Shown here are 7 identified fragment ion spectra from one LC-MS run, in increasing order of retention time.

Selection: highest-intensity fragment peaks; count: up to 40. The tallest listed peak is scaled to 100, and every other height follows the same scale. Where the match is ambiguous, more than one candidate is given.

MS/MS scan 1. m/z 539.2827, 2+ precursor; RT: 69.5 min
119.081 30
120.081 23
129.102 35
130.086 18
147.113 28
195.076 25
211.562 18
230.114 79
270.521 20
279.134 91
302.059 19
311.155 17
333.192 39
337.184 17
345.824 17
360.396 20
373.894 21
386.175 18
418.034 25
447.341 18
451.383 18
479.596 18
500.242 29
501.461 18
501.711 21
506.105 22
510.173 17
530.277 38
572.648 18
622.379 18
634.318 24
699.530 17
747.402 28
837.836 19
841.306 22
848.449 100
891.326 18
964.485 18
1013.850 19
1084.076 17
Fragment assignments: y7+ at 848.449; b2+ at 230.114; y2+ at 333.192; precursor-H2O++ at 530.277; y1-H2O+ at 129.102; y6+ at 747.402; y1+ at 147.113; y5+ at 634.318; y1-NH3+ at 130.086
Candidates, best first:
1) TQTLSDVWK (near certain)
Backbone bonds with an ion: 5 of 8
Protein's organism: Chlamydomonas reinhardtii

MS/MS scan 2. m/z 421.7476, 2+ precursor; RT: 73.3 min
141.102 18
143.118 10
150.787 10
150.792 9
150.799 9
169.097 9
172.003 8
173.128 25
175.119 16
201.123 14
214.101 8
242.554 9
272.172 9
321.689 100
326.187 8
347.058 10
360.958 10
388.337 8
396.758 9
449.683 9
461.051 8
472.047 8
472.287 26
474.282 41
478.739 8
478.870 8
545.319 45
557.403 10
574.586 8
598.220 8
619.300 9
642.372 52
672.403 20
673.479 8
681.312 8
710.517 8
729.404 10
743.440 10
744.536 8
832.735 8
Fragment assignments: y5++ at 321.689; y5+ at 642.372; y4+ at 545.319; y3+ at 474.282; a2+ at 173.128; int PA-CO at 141.102; y1+ at 175.119; b2+ at 201.123; y6+ at 729.404; int PA at 169.097
Candidates, best first:
1) LSPAWLR (near certain)
Backbone bonds with an ion: 5 of 6
Protein's organism: Chlamydomonas reinhardtii

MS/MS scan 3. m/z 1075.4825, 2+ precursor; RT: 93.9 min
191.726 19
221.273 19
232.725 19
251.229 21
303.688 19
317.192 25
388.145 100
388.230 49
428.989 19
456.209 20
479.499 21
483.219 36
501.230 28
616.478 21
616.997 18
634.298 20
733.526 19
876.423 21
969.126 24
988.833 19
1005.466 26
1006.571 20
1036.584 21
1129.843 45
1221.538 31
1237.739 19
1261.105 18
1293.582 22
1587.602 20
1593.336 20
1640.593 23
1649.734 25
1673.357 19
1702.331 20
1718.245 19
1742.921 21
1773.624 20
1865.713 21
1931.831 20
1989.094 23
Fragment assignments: b4+ at 388.145; y4+ at 388.230; b5-H2O+ at 483.219; y11+ at 1221.538; b5+ at 501.230; y9+ at 1005.466; y15+ at 1649.734; y3+ at 317.192; y8+ at 876.423; y6+ at 634.298
Candidates, best first:
1) DTNGIVEEASEEELMDAAAR (very likely)
Backbone bonds with an ion: 8 of 19
Protein's organism: Chlamydomonas reinhardtii

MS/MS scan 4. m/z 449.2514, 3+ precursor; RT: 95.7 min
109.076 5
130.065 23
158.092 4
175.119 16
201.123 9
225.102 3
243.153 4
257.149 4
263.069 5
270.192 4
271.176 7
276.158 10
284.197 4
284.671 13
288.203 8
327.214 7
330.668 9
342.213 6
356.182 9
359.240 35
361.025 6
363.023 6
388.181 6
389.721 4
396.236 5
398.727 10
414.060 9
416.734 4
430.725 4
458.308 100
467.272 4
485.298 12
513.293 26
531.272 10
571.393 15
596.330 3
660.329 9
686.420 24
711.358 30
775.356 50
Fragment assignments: y4+ at 458.308; b6+ at 775.356; y3+ at 359.240; b6-CH4SO+ at 711.358; b4+ at 513.293; y6+ at 686.420; y1+ at 175.119; y5+ at 571.393; a4+ at 485.298; b5++ at 330.668; b5+ at 660.329; y2+ at 288.203; y2-NH3+ at 271.176; b3+ at 327.214; b6++ at 388.181; y3-NH3+ at 342.213; int M[Oxidation]D at 263.069; b4++ at 257.149; b2+ at 270.192; int IVA at 284.197; y1-NH3+ at 158.092; b5-CH4SO+ at 596.330
Candidates, best first:
1) RIGWM[Oxidation]DIVALR (near certain)
Backbone bonds with an ion: 9 of 10
Protein's organism: Chlamydomonas reinhardtii

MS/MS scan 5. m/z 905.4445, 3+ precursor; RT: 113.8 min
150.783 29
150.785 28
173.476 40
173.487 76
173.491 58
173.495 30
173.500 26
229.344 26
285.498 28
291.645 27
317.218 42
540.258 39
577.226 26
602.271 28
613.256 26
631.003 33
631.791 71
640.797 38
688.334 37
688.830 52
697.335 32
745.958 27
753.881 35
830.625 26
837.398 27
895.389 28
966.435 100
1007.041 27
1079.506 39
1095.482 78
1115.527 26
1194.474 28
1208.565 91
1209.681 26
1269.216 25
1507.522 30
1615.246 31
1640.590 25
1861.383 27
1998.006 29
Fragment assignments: y10+ at 1208.565; y9+ at 1095.482; b12-H2O++ at 631.791; b13-NH3++ at 688.830; y3+ at 317.218; b10+ at 1079.506; b10++ at 540.258; b12++ at 640.797; b13-H2O++ at 688.334; b14++ at 753.881; b13++ at 697.335; b8+ at 895.389; y7+ at 837.398
Candidates, best first:
1) ANHTEVNEAINSLLIEEEDFEGLK (very likely)
Backbone bonds with an ion: 8 of 23
Protein's organism: Chlamydomonas reinhardtii

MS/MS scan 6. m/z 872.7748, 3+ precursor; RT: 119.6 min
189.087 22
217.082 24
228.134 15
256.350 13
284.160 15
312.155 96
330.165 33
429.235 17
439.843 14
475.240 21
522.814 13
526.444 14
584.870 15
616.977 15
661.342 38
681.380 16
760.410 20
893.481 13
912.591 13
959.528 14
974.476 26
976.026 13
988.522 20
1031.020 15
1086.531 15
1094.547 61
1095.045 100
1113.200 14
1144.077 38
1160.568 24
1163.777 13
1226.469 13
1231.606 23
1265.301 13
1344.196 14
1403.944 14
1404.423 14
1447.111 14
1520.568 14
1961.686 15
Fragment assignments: y20++ isotope at 1095.045; b3-H2O+ at 312.155; y20++ at 1094.547; y21++ at 1144.077; y5+ at 661.342; b3+ at 330.165; y10+ at 1160.568; b2+ at 217.082; y11+ at 1231.606; a2+ at 189.087; y3+ at 475.240; y6+ at 760.410; y8+ at 988.522; b4+ at 429.235; int IN at 228.134; y9-NH3+ at 1086.531
Candidates, best first:
1) DTLVGAINTQLMQAGDEVVSVYHR (very likely)
Backbone bonds with an ion: 9 of 23
Protein's organism: Chlamydomonas reinhardtii

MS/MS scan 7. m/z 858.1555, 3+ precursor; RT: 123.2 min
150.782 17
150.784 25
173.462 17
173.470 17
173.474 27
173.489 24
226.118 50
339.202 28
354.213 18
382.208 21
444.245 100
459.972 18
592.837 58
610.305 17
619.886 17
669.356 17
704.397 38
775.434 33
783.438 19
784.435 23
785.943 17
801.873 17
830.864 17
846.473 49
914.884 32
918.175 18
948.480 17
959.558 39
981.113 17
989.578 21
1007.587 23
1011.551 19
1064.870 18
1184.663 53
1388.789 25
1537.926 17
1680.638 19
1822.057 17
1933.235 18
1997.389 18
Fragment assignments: y4+ at 444.245; y11++ at 592.837; y11+ at 1184.663; int PQ at 226.118; y8+ at 846.473; y9+ at 959.558; y6+ at 704.397; y7+ at 775.434; int LPQ at 339.202; b17+ at 1388.789; b12+ at 1007.587; b12-H2O+ at 989.578; int PGGGL at 382.208; y16++ at 783.438
Candidates, best first:
1) GIGGLALSPVAAPGGGLPQLAAFLPEAK (very likely)
Backbone bonds with an ion: 7 of 27
Protein's organism: Chlamydomonas reinhardtii

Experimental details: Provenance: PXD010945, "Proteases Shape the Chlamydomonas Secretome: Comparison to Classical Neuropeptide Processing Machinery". Organism(s): Chlamydomonas reinhardtii. Sample details: material: soluble secretome of mating gametes; extract: SDS-PAGE gel slice, tryptic digest. Digestion: trypsin. Analysis was carried out on Orbitrap Fusion.